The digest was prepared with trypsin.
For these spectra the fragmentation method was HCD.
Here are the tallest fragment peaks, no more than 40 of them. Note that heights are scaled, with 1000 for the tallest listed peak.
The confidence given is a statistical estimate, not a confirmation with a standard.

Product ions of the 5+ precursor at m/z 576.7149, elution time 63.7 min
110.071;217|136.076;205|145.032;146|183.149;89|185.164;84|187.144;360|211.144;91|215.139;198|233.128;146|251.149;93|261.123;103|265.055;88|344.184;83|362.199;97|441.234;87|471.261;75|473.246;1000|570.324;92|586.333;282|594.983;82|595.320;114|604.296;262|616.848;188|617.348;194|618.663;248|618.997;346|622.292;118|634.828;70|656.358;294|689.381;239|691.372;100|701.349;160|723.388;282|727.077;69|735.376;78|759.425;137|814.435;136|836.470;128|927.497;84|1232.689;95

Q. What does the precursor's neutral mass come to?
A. 2878.538 Da = 5 × (m/z − 1.00728).

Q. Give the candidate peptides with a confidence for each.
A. TLEPYPLVIAGEHNIPWLLHLPGSGR, near certain, 99%

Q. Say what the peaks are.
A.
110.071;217 imm H|136.076;205 imm Y|145.032;146 none|183.149;89 internal PL-28|185.164;84 none|187.144;360 a2|211.144;91 internal PL|215.139;198 b2|233.128;146 internal PY-28|251.149;93 internal LH|261.123;103 internal PY|265.055;88 none|344.184;83 b3|362.199;97 y7^2|441.234;87 b4|471.261;75 internal PYPL|473.246;1000 y5|570.324;92 internal PYPLV|586.333;282 y6|594.983;82 y16^3|595.320;114 y16^3+i|604.296;262 b5|616.848;188 y11^2|617.348;194 y11^2+i|618.663;248 y17^3|618.997;346 y17^3+i|622.292;118 none|634.828;70 none|656.358;294 y18^3|689.381;239 y19^3|691.372;100 none|701.349;160 b6|723.388;282 y7|727.077;69 y20^3|735.376;78 none|759.425;137 y21^3|814.435;136 b7|836.470;128 y8|927.497;84 y17^2|1232.689;95 y11

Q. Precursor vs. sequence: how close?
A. Calculated m/z: 576.7172; error: -3.9 ppm.